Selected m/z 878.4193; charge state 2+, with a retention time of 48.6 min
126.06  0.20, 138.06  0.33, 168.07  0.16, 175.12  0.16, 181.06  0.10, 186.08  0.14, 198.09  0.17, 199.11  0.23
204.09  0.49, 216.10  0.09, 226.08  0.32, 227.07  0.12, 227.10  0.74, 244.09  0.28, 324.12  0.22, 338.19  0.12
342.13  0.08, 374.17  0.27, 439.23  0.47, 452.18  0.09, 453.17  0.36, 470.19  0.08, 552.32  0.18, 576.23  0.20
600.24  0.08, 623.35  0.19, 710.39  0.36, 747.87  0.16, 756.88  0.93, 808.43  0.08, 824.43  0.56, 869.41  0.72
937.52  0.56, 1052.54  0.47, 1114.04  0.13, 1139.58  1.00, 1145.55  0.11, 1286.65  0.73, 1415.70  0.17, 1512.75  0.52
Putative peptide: QDPEFSDLNSAITYR
Estimated confidence: 0.99
PTMs: none
Explained intensity: 85%
Protein: Cadherin-related family member 5 (CDHR5, Q9HBB8)
Location: 388-402
Species: Homo sapiens
Order taken from the database: Q1-D2
Fragment matches:
175.12,y1
199.11,int. PE-CO
216.10,a2
226.08,b2-H2O
227.07,b2-NH3
227.10,int. PE
244.09,b2
324.12,b3-NH3
338.19,y2
342.13,int. DPE
374.17,int. PEF
439.23,y3
452.18,b4-H2O
453.17,b4-NH3
470.19,b4
552.32,y4
576.23,int. PEFSD
600.24,b5-NH3
623.35,y5
710.39,y6
747.87,y13-H2O++
756.88,y13++
824.43,y7
869.41,precursor-H2O++
937.52,y8
1052.54,y9
1139.58,y10
1286.65,y11
1415.70,y12
1512.75,y13

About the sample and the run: The sample is from Homo sapiens. MS/MS fragmentation: HCD.